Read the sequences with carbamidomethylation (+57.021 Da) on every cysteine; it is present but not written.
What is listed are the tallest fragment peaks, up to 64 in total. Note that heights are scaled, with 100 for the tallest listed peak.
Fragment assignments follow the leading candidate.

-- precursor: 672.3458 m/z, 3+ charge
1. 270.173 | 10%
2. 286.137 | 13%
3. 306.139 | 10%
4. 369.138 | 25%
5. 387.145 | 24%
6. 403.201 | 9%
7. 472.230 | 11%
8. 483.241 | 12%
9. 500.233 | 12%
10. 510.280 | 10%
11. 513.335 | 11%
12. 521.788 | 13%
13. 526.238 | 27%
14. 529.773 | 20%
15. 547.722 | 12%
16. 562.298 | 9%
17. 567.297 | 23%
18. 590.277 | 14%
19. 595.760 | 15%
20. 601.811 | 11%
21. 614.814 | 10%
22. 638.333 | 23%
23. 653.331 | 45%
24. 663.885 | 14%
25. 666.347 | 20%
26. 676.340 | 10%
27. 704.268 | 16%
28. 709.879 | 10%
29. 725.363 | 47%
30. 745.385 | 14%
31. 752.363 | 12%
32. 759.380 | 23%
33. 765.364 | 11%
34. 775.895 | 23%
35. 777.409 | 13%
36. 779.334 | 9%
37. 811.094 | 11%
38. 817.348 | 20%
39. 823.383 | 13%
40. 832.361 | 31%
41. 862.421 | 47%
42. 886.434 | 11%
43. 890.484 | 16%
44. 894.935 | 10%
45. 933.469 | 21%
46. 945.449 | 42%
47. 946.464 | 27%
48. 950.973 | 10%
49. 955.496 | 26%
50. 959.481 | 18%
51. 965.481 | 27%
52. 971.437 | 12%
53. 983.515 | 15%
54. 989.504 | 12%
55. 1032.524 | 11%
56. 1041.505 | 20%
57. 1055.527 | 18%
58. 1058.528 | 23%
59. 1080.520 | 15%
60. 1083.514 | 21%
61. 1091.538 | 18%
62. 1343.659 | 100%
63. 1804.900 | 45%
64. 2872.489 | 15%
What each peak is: 403.201 y4-NH3, 567.297 y5, 638.333 y6, 653.331 y13^2+, 666.347 parent-H2O^3+, 709.879 y14^2+, 725.363 y7, 745.385 y15^2+, 862.421 y8, 933.469 y9, 950.973 y19-NH3^2+, 959.481 y19^2+, 965.481 b10-H2O, 983.515 b10, 1032.524 y10, 1804.900 y18
Assignment: PLGEEALSSVVAHSAFAAMK [confident, 99%]
Modifications: none
Formula: C89H143N23O28S
Mass error: -1.9 ppm
Matched intensity: 31%
Protein match: Sulfotransferase 2B1 (Sult2b1, O35400)
Location: 228-247
Precursor neutral mass: 2014.016 Da
Order not shown by the fragments: G3-E5, S8-V10, F16-K20

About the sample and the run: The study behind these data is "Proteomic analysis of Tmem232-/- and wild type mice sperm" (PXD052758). The sample comes from Mus musculus. Sample conditions: material: sperm from caudal epididymis; time: 8 weeks old; multiplexed genotypes: Tmem232 knockout and wild type. The digesting enzyme was trypsin. Spectra from timsTOF Pro. Where isotope peaks gave a fragment's charge, it was converted to its singly charged m/z.